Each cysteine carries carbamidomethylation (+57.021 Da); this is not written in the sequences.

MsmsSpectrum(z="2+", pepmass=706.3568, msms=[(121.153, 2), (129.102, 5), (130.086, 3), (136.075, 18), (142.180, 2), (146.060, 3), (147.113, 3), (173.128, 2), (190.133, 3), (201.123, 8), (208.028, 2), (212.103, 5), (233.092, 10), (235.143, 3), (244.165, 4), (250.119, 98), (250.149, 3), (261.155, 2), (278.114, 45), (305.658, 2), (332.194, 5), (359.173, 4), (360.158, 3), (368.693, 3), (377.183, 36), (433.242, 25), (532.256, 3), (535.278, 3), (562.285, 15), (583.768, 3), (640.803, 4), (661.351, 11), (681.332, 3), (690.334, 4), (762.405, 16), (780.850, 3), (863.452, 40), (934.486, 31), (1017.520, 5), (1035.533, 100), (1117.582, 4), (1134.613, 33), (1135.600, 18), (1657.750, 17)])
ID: NYVTATTVETGQK, confident, 99%
Mods: none | Molecular formula: C60H98N16O23 | Bond coverage: 10 of 12 | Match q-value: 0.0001 | Stretches of unproven order: N1-Y2, G11-Q12
Fragment assignments: {"y1-H2O": 129.102, "y1-NH3": 130.086, "imm Y": 136.075, "y1": 147.113, "internal-VT-CO": 173.128, "internal-VT": 201.123, "a2": 250.119, "b2": 278.114, "y3": 332.194, "b3-H2O": 359.173, "b3-NH3": 360.158, "b3": 377.183, "y4": 433.242, "y5": 562.285, "y6": 661.351, "y7": 762.405, "y8": 863.452, "y9": 934.486, "y10-H2O": 1017.520, "y10": 1035.533, "y11-NH3": 1117.582, "y11": 1134.613}

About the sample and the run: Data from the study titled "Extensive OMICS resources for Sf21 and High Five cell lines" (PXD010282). The study's record names Spodoptera frugiperda and Trichoplusia ni. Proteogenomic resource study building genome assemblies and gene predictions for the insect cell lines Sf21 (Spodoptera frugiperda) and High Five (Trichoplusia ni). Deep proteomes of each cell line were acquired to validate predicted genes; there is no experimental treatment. Recorded for this sample: strain: High Five; material: cells; extract: tryptic peptides, high pH reversed-phase prefractionated; method: MaxQuant Andromeda peak list, HCD FTMS. Digestion: trypsin. Fragment peaks have been charge-reduced to 1+ wherever their charge could be determined.